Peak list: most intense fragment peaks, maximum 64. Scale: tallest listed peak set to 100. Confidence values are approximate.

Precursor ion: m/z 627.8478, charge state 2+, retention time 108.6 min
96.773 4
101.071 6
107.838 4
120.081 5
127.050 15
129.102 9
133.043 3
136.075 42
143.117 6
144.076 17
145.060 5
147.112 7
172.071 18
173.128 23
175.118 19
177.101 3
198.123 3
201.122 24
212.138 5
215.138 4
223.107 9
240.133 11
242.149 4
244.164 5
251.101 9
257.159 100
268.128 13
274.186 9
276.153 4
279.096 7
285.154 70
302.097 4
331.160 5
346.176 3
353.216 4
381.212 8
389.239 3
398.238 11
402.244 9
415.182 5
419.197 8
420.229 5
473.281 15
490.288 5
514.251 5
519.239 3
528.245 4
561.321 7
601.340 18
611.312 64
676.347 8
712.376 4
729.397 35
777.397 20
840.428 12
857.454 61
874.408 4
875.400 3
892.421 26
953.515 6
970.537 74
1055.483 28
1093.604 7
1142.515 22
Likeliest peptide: [Carbamidomethyl]-NLLQQQAQVR (more likely than not, 80%)
Neutral mass: 1253.681 Da
Assigned peaks: 101.071 immonium Q; 144.076 a1; 172.071 b1; 175.118 y1; 242.149 int LQ; 257.159 a2; 268.128 b2-NH3; 274.186 y2; 285.154 b2; 381.212 b3-NH3; 398.238 b3; 402.244 y3; 473.281 y4; 601.340 y5; 712.376 y6-NH3; 729.397 y6; 840.428 y7-NH3; 857.454 y7; 953.515 y8-NH3; 970.537 y8

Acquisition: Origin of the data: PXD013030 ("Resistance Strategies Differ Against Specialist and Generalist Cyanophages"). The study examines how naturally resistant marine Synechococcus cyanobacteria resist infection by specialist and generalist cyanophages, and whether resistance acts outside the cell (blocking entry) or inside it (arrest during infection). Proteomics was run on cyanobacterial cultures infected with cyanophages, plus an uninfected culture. Protease used: trypsin. Mass spectrometer: Q Exactive. Fragmentation method: HCD.